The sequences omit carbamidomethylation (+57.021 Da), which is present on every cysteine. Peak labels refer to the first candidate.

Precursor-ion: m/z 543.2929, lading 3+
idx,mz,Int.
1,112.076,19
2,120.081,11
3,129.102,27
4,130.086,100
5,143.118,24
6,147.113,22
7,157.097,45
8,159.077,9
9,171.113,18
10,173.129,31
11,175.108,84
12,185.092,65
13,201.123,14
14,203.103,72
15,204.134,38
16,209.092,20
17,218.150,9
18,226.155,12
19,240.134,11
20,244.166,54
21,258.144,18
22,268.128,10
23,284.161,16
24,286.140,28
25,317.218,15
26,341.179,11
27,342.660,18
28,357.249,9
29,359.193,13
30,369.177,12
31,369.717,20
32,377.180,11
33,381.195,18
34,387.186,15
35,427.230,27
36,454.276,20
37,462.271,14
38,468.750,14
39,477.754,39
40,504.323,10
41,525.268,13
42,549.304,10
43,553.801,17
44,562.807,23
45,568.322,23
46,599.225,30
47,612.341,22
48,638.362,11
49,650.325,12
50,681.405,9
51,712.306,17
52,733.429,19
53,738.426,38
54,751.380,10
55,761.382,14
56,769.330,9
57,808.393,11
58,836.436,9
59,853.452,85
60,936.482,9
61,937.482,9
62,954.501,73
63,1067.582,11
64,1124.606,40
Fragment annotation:
m/z 147.113: y1 +K
m/z 204.134: y2 +G
m/z 317.218: y3 +I
m/z 454.276: y4 +H
m/z 568.322: y5 +N
m/z 681.405: y6 +L
m/z 738.426: y7 +G
m/z 369.717: y7^2+
m/z 853.452: y8 +D
m/z 427.230: y8^2+
m/z 954.501: y9 +T
m/z 477.754: y9^2+
m/z 1067.582: y10 +L
m/z 1124.606: y11 +G
m/z 562.807: y11^2+
m/z 612.341: y12^2+ +V
m/z 203.103: b2 +TT
m/z 129.102: y1-18
m/z 130.086: y1-17
m/z 936.482: y9-18
m/z 937.482: y9-17
m/z 468.750: y9-18^2+
m/z 553.801: y11-18^2+
m/z 185.092: b2-18
m/z 286.140: b3-18
m/z 387.186: b4-18
m/z 175.108: a2
m/z 143.118: internal GL-28
m/z 157.097: internal VG
m/z 171.113: internal GL
m/z 173.129: internal TV-28
m/z 201.123: internal TV
m/z 240.134: internal TVG-18
m/z 258.144: internal TVG
m/z 359.193: internal TTVG
ID: TTTTVGLTDGLNHIGK
Probability: 99%
Could also be: nothing close
Mods: none
Monoisotopic mass: 1626.8577 Da
Error: -0.5 ppm
Share of listed intensity explained: 72%
Cleavages seen: 13 of 15
Protein: Formate--tetrahydrofolate ligase (fhs, A0ABX6EL56)
Residues: 93-108
Observed mass: 1626.857 Da
Likely co-fragmented peptide: GSMHGEIGQTQFLPK, charge 3, m/z 543.94; its peaks: y2 244.166, y3 357.249, b6 599.225, b7 712.306, y6 733.429, b8 769.330

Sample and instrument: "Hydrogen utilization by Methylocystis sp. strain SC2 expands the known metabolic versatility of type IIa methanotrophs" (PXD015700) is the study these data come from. The sample was taken from Methylocystis hydrogenophila. Recorded for this sample: strain: SC2; material: cells. Digestion: trypsin. Spectra were acquired on Q Exactive.